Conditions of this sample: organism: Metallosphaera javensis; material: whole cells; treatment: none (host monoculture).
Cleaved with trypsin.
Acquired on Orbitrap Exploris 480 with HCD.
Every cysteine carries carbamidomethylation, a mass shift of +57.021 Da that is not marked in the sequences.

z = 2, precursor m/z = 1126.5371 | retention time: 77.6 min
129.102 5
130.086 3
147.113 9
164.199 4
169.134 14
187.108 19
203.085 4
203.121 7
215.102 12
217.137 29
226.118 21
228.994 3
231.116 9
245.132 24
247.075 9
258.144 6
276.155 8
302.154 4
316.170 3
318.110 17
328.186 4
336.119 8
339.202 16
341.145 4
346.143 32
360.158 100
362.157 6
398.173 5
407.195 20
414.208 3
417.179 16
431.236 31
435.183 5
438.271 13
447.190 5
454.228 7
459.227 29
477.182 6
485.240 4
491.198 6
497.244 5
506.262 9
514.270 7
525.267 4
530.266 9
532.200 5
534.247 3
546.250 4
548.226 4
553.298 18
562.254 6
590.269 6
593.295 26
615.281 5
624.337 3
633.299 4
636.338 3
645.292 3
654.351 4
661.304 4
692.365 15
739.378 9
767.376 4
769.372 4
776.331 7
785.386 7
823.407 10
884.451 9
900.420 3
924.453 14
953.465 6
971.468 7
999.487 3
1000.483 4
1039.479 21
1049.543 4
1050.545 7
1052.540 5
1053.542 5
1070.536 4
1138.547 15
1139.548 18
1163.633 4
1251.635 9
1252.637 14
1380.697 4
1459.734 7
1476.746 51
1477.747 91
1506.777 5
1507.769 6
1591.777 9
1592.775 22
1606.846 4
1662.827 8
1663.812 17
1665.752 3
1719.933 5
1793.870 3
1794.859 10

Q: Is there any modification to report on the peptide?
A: No, none to report.

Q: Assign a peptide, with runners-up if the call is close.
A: LMDVMADPQLVDTMVSVMEK
Reliability: 99%

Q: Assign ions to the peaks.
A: y1-18 = 129.102, y1-17 = 130.086, y1 = 147.113, a2 = 217.137, b2 = 245.132, y2-18 = 258.144, y2 = 276.155, internal VMA = 302.154, internal MAD = 318.110, internal LVD = 328.186, internal PQL = 339.202, internal DPQ = 341.145, internal MDV = 346.143, b3 = 360.158, y3 = 407.195, internal DVMA = 417.179, internal PQLV = 438.271, internal VDTM = 447.190, internal DPQL = 454.228, b4 = 459.227, internal MDVM = 477.182, y4 = 506.262, internal PQLVD = 553.298, b5 = 590.269, y5 = 593.295, b6 = 661.304, y6 = 692.365, b7 = 776.331, y7 = 823.407, y8 = 924.453, y9 = 1039.479, y10 = 1138.547, y10 M+1 = 1139.548, y11 = 1251.635, y11 M+1 = 1252.637, y13 = 1476.746, y13 M+1 = 1477.747, y14 = 1591.777

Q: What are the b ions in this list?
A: b2, b3, b4, b5, b6 and b7.

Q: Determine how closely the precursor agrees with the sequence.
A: A theoretical m/z of 1126.5377 puts the error at -0.5 ppm.

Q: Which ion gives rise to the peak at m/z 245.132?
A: Identity of m/z 245.132: b2 - the first 2 residues (LM), charge 1+.